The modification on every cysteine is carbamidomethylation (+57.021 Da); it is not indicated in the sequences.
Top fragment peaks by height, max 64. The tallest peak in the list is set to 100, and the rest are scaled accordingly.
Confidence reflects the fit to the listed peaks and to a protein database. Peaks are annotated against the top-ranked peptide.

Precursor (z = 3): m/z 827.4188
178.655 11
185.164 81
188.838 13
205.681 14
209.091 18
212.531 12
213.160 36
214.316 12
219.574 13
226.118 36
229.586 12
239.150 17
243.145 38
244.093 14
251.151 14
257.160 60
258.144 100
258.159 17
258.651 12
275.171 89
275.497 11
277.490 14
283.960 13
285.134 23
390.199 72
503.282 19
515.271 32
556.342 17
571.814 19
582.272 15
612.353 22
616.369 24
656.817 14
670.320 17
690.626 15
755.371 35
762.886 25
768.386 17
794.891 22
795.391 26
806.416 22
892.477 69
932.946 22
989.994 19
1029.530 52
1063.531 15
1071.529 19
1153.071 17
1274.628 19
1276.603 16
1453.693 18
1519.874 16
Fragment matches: [(275.17, "y2 +QK"), (390.20, "y3 +D"), (503.28, "y4 +I"), (616.37, "y5 +L"), (892.48, "y7 +FE"), (1029.53, "y8 +H"), (515.27, "y8(2+)"), (571.81, "y9(2+) +I"), (213.16, "b2 +IV"), (556.34, "b5 +NKT"), (794.89, "b13(2+)"), (932.95, "b15(2+) +FE"), (257.16, "y2-H2O"), (258.14, "y2-NH3"), (1274.63, "b11-CH4SO"), (185.16, "a2"), (243.15, "int. NK"), (244.09, "int. DQ"), (251.15, "int. IH"), (285.13, "int. HF"), (795.39, "b13(2+) iso1")]
Candidate sequences:
#1 IVNKTM[Oxidation]KDYNDIHFELIDQK, probability 90%
Modifications: oxidation on M6
Chemical formula: C110H174N28O35S
Precursor mass error: -2.9 ppm
Matched intensity: 62%
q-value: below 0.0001
Protein: 4Fe-4S ferredoxin, iron-sulfur binding domain protein (Fjoh_2539, A5FGW2)
Position in protein: 389-408
Measured neutral mass: 2479.235 Da

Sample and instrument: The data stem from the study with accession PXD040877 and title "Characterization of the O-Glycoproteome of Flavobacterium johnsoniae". Sample source (organism): Flavobacterium johnsoniae UW101. The protease used was trypsin. The mass spectrometer was Orbitrap Fusion Lumos.